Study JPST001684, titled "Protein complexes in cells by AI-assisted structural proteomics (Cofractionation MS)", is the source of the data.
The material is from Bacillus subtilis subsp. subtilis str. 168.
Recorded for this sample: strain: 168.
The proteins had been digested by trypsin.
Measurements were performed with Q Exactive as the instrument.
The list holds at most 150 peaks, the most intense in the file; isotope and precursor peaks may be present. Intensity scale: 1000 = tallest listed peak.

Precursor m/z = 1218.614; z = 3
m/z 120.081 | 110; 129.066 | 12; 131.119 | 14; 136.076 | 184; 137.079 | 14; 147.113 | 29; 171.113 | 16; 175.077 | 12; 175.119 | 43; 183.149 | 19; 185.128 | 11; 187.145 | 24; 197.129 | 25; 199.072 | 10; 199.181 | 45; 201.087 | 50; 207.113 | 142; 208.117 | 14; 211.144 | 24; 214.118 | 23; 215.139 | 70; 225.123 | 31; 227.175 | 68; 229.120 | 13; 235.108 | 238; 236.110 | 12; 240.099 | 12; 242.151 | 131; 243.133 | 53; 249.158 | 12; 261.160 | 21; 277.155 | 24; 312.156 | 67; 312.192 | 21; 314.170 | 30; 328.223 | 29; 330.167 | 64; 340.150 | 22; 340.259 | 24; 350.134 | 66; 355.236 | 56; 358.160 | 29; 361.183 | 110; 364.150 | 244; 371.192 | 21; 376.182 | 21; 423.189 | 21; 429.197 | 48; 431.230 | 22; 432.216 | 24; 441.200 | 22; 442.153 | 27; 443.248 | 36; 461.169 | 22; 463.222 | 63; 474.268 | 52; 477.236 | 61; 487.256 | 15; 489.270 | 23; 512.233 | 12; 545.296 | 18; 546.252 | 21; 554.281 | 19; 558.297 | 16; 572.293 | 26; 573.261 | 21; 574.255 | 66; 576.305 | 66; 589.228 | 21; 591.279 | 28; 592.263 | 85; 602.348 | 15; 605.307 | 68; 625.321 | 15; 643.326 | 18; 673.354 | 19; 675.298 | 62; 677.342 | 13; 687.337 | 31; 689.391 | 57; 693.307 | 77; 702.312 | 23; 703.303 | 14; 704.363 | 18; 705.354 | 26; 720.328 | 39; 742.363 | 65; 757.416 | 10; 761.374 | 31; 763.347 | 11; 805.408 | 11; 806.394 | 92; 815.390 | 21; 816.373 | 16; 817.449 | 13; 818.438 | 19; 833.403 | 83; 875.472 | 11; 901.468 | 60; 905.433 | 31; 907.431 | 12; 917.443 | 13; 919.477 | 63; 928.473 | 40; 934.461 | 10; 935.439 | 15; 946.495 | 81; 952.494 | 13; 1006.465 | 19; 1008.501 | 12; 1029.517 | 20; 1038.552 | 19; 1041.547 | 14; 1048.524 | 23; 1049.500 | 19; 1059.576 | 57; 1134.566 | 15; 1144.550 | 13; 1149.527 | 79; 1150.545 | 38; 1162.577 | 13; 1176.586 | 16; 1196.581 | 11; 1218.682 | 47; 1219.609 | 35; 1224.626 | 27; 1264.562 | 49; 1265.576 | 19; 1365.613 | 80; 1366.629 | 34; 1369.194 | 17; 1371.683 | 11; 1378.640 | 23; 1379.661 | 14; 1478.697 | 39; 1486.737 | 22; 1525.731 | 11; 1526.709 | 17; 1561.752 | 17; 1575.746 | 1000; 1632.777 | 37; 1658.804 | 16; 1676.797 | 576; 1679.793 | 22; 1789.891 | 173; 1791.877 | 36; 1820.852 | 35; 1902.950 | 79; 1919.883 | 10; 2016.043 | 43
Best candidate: YAELDTLLEQSDFILLITPLTDE(+14.02)TYHMIGER (highly likely)
PTMs: methylation on E23; Chemical formula: C165H257N37O54S; Bonds covered: 25 of 30; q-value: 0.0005; Neutral mass: 3652.820 Da; Order taken from the database: Y1-A2, S11-D12, F13-I14, E23-T24, G29-E30
Annotation:
- 1575.75: y13
- 1676.80: y14
- 364.15: b3
- 235.11: b2
- 136.08: imm. Y
- 1789.89: y15
- 207.11: a2
- 120.08: imm. F
- 361.18: y3
- 806.39: b7
- 592.26: b5
- 1365.61: y11
- 1149.53: y9
- 1902.95: y16
- 693.31: b6
- 215.14: TL internal
- 227.18: LL internal
- 605.31: y5
- 312.16: LDT-H2O internal
- 350.13: SDF internal
- 574.26: b5-H2O
- 742.36: y6
- 330.17: LDT internal
- 919.48: b8
- 463.22: SDFI internal
- 675.30: b6-H2O
- 477.24: b4
- 901.47: b8-H2O
- 243.13: EL internal
- 474.27: y4
- 201.09: AE internal
- 1264.56: y10
- 429.20: AELD internal
- 199.18: LL-CO internal
- 2016.04: y17
- 175.12: y1
- 1478.70: y12
- 443.25: LDTL internal
- 905.43: y7
- 225.12: EL-H2O internal
- 314.17: AEL internal
- 358.16: ELD internal
- 328.22: TLL internal
- 197.13: TL-H2O internal
- 211.14: PL internal
- 340.26: ILL internal
- 187.15: TL-CO internal
- 1378.64: b12
- 489.27: DFIL internal
- 1048.52: b9
- 340.15: ELD-H2O internal
- 261.16: FI internal
- 312.19: ITP internal
- 371.19: LEQ internal
- 183.15: PL-CO internal
- 1658.80: y14-H2O
- 171.11: IG internal
- 1176.59: b10
- 208.12: a2 isotope
- 137.08: imm. Y isotope
- 229.12: LD internal
- 236.11: b2 isotope